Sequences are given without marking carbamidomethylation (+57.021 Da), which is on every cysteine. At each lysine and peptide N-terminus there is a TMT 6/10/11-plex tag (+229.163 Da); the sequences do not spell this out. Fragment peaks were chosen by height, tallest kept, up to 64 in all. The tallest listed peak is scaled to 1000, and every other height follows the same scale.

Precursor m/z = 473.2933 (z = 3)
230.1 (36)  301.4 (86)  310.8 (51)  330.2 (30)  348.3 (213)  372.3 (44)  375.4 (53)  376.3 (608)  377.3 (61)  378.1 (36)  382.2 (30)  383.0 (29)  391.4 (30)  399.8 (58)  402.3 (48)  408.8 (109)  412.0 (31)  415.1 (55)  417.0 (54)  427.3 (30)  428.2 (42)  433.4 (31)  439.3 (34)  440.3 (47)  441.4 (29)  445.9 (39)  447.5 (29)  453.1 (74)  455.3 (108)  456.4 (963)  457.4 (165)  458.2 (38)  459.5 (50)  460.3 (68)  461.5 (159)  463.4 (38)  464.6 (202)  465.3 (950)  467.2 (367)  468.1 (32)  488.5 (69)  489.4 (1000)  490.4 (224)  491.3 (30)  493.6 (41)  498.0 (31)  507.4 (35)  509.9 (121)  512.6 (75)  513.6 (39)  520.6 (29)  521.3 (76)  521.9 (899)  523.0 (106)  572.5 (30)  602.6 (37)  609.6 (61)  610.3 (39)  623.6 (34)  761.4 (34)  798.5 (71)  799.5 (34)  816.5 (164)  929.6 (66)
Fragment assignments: y_1 (376.3), y_2 (489.4), y_3 (602.6), b_6 (816.5), b_6 2+ (408.8), b_7 (929.6), b_7 2+ (465.3), b_8 2+ (521.9), b_7-H2O 2+ (456.4), prec-H2O 3+ (467.2), y_1 iso1 (377.3), y_2 iso1 (490.4)
Sequence: TSSDPVLLK
How sure: 80%
Alternative assignments: other (confidence 20%)
Neutral mass: 1416.858 Da

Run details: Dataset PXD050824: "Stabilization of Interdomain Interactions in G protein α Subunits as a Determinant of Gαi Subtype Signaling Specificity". Species: Homo sapiens. The digest was prepared with trypsin. Note that the data were acquired on Orbitrap Fusion with CID fragmentation. Fragment tolerance: 0.5 m/z.